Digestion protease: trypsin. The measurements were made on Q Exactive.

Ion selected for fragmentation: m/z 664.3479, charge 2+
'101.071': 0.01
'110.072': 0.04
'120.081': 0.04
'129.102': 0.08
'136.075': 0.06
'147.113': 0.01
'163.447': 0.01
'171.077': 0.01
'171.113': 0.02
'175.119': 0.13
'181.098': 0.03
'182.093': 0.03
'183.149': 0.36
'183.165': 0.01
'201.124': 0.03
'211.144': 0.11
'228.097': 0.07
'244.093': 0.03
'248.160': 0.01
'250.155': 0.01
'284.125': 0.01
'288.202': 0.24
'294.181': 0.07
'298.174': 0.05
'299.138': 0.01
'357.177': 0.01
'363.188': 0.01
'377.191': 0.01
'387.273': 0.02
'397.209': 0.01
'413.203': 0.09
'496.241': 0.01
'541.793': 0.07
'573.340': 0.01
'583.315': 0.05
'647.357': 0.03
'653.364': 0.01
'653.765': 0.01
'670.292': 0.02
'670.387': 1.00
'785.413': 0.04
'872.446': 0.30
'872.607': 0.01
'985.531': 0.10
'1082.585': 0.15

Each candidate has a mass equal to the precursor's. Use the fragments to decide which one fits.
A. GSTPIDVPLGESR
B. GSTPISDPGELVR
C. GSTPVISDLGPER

B. b and y ions matched: 5 for A, 9 for B and 4 for C.

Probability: 99%
Identified fragments: [(175.119, "y1"), (183.149, "internal PI-28"), (201.124, "internal IS"), (211.144, "internal PI"), (228.097, "b3-18"), (284.125, "internal PGE"), (298.174, "internal PIS"), (387.273, "y3"), (397.209, "internal PGEL"), (413.203, "internal PISD"), (541.793, "y10^2"), (573.340, "y5"), (583.315, "y11-18^2"), (653.364, "y6-17"), (670.387, "y6"), (785.413, "y7"), (872.446, "y8"), (985.531, "y9"), (1082.585, "y10")]